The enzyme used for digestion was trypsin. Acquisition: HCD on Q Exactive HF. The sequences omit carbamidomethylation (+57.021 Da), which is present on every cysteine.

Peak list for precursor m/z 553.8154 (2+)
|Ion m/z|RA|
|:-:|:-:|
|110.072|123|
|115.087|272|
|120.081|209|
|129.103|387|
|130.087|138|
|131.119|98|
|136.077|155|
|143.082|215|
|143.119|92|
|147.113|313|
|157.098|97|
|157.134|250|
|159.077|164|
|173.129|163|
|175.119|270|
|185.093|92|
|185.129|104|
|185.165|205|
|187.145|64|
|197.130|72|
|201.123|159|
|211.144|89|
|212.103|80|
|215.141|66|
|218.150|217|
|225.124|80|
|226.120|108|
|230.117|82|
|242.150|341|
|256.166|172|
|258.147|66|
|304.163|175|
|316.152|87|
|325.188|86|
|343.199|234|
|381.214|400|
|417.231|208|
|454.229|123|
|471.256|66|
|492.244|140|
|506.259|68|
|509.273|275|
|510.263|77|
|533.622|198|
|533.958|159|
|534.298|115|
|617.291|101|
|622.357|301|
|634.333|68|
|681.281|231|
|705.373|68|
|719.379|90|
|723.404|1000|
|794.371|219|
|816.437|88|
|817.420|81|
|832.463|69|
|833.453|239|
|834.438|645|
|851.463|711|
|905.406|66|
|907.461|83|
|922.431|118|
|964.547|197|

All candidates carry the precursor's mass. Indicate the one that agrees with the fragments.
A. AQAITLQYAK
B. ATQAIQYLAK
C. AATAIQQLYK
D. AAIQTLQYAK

D, namely AAIQTLQYAK. For the b and y ions, the match counts are 6 for A, 3 for B, 3 for C and 10 for D.

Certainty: 99%
Fragment matches:
723.404,y6
851.463,y7
834.438,y7-NH3
381.214,y3
129.103,y1-H2O
242.150,internal-IQ
147.113,y1
622.357,y5
509.273,y4
115.087,a2
157.134,internal-AI-CO
833.453,y7-H2O
343.199,internal-IQT
218.150,y2
143.082,b2
417.231,y7-H2O++
964.547,y8
256.166,b3
201.123,y2-NH3
136.077,immonium Y
492.244,y4-NH3
130.087,y1-NH3
185.129,internal-AI
325.188,internal-IQT-H2O
197.130,internal-TL-H2O
506.259,internal-TLQY
471.256,internal-QTLQ
215.141,internal-TL
187.145,internal-TL-CO